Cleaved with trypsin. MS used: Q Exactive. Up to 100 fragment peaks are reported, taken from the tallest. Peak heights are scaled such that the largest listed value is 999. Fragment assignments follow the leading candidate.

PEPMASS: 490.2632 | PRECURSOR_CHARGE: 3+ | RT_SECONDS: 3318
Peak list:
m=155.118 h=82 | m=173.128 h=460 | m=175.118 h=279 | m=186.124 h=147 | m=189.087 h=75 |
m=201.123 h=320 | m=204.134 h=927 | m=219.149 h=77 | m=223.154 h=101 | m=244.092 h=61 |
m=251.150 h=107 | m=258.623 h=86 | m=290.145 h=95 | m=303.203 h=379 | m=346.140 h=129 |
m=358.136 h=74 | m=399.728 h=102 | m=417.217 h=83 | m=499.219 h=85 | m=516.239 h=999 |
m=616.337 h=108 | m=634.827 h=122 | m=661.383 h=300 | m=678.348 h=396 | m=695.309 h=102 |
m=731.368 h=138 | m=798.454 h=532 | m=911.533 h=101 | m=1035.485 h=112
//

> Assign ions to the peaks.
204.134 (y2), 303.203 (y3), 661.383 (y7), 798.454 (y8), 399.728 (y8 2+), 911.533 (y9), 634.827 (y13 2+), 678.348 (y14 2+), 201.123 (b2), 186.124 (y2-H2O), 173.128 (a2), 223.154 (int LH-CO), 244.092 (int DQ), 251.150 (int LH), 358.136 (int GGDQ)

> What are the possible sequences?
#1 LSGGDQLHTGTVVGK [0.99]

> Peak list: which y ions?
y2, y3, y7, y8, y9, y13 and y14.

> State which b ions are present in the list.
b2.

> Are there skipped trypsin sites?
No site was missed.